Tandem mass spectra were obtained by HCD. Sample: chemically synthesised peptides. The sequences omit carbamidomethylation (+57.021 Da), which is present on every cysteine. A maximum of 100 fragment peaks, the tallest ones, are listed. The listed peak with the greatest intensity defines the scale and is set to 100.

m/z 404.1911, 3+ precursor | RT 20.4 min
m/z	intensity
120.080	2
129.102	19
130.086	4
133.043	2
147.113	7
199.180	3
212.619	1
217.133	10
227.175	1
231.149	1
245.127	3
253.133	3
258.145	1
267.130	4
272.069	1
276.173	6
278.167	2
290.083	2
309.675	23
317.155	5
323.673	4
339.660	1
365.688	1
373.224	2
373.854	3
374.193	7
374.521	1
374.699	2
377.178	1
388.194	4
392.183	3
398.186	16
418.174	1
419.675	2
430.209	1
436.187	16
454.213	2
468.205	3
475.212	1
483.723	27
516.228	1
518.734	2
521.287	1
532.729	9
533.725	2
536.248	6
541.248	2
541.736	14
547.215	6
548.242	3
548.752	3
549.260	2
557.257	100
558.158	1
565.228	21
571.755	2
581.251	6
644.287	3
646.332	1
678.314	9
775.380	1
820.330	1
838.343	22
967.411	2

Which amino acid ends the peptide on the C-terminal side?
Lysine (K)

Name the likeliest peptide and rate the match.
{"PFKCLECEK": "99%"}

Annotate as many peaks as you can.
F immonium = 120.08, y1-H2O = 129.10, y1-NH3 = 130.09, C(cam) immonium = 133.04, y1 = 147.11, a2 = 217.13, b2 = 245.13, y2-H2O = 258.15, b4++ = 267.13, EC-H2O internal = 272.07, FK internal = 276.17, EC internal = 290.08, b5++ = 323.67, y5++ = 339.66, b3 = 373.22, b6++ = 388.19, p-H2O+++ = 398.19, y3-H2O = 418.17, y6++ = 419.68, y3 = 436.19, b7++ = 468.21, y7-NH3++ = 475.21, y7++ = 483.72, b4-NH3 = 516.23, b8++ = 532.73, y4-H2O = 547.22, y8++ = 557.26, y4 = 565.23, b5 = 646.33, y5 = 678.31, b6 = 775.38, y6-H2O = 820.33, y6 = 838.34

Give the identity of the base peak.
m/z 557.257 corresponds to y8++, i.e. the last 8 residues (FKCLECEK), charge 2+.

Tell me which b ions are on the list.
b2, b3, b4, b5, b6, b7 and b8.

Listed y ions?
y1, y3, y4, y5, y6, y7 and y8.

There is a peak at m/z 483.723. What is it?
For m/z 483.723, the assignment is y7++: the last 7 residues (KCLECEK), charge 2+.